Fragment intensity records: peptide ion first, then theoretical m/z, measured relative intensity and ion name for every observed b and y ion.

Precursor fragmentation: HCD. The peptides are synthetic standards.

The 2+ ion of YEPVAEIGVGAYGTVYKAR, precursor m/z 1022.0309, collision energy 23
(875.978,100) y(17)^2
(1241.664,33) y(12)
(1085.574,31) y(10)
(802.398,19) b(7)
(958.488,19) b(9)
(1086.547,15) b(11)
(689.314,10) b(6)
(957.515,9) y(8)
(794.452,8) y(7)
(1184.642,8) y(11)
(1354.748,8) y(13)
(859.420,7) b(8)
(1028.552,7) y(9)
(560.271,5) b(5)
(1015.509,5) b(10)
(1554.828,5) y(15)
(293.113,4) b(2)
(1483.790,4) y(14)
(537.314,3) y(4)
(246.156,2) y(2)
(374.251,2) y(3)
(489.234,2) b(4)
(777.917,2) y(15)^2
(940.499,2) y(18)^2

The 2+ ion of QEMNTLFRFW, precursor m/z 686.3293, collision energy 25
(655.335,100) y(4)
(1114.550,67) y(8)
(768.419,59) y(5)
(508.267,49) y(3)
(983.510,46) y(7)
(869.467,42) y(6)
(258.108,39) b(2)
(352.166,26) y(2)
(205.097,25) y(1)
(389.149,15) b(3)
(584.284,14) b(9)^2
(1020.493,11) b(8)
(510.750,8) b(8)^2
(1167.562,8) b(9)
(1243.593,8) y(9)
(503.192,5) b(4)
(557.779,5) y(8)^2
(604.240,4) b(5)
(717.324,4) b(6)
(864.392,2) b(7)
(492.259,1) y(7)^2

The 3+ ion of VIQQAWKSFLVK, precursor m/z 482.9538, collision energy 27
(617.851,100) y(10)^2
(674.393,78) y(11)^2
(213.160,27) b(2)
(147.113,17) y(1)
(553.821,15) y(9)^2
(593.366,12) y(5)
(246.181,10) y(2)
(978.577,10) y(8)
(721.461,7) y(6)
(907.540,7) y(7)
(489.792,5) y(8)^2
(1106.636,5) y(9)
(359.265,3) y(3)
(454.274,3) y(7)^2
(601.340,3) b(10)^2
(341.218,2) b(3)
(361.234,2) y(6)^2
(506.334,2) y(4)

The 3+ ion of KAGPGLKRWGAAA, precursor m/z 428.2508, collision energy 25
(577.825,100) y(12)^2
(542.307,38) y(11)^2
(597.349,32) b(12)^2
(561.830,27) b(11)^2
(161.092,16) y(2)
(513.796,11) y(10)^2
(411.235,5) b(5)
(631.331,5) y(6)
(524.319,3) b(6)
(526.312,3) b(10)^2
(759.426,3) y(7)

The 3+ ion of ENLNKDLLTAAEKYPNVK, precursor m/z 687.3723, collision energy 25
(620.340,100) y(5)
(457.277,50) y(4)
(560.803,50) y(10)^2
(731.401,50) y(13)^2
(852.470,50) y(15)^2
(877.478,50) y(7)
(948.515,50) y(8)

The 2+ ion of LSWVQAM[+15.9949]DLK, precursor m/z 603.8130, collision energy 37
(820.423,100) y(7)
(721.355,85) y(6)
(260.197,79) y(2)
(593.296,76) y(5)
(147.113,36) y(1)
(201.123,36) b(2)
(522.259,27) y(4)
(375.224,26) y(3)
(1006.503,19) y(8)
(1093.535,17) y(9)
(387.203,15) b(3)
(486.271,2) b(4)